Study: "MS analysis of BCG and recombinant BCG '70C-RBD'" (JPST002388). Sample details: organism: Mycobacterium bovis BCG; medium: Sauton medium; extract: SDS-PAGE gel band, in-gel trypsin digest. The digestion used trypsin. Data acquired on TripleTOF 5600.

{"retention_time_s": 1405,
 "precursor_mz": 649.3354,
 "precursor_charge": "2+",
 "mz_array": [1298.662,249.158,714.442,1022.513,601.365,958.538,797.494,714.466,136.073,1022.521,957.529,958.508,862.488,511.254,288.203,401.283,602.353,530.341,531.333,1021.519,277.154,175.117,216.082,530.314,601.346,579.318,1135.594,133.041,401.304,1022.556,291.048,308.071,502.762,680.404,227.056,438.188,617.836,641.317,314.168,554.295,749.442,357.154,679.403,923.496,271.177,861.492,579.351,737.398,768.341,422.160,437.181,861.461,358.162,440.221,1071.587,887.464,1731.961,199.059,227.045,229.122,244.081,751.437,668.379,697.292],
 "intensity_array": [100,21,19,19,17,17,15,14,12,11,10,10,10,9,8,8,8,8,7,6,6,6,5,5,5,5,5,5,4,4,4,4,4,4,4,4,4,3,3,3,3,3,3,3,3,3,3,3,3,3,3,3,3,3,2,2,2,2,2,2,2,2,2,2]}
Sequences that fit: {"YLC[Carbamidomethyl]M[Oxidation]LAEILR": "99%"}
Modified residues: carbamidomethylation on C3 and oxidation on M4 | Theoretical neutral mass: 1296.6570 Da | Matched intensity: 28% | Bonds covered: 8 of 9 | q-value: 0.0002 | Precursor neutral mass: 1296.656 Da | Order taken from the database: Y1-L2
Annotation:
- y1, 175.117
- y2, 288.203
- y3, 401.283
- y5, 601.365
- y6, 714.442
- y7, 861.492
- y8, 1021.519
- y8^2, 511.254
- b2, 277.154
- b3, 437.181
- b5, 697.292
- b6, 768.341
- y2-17, 271.177
- a2, 249.158
- LAE internal, 314.168
- imm C(cam), 133.041
- imm Y, 136.073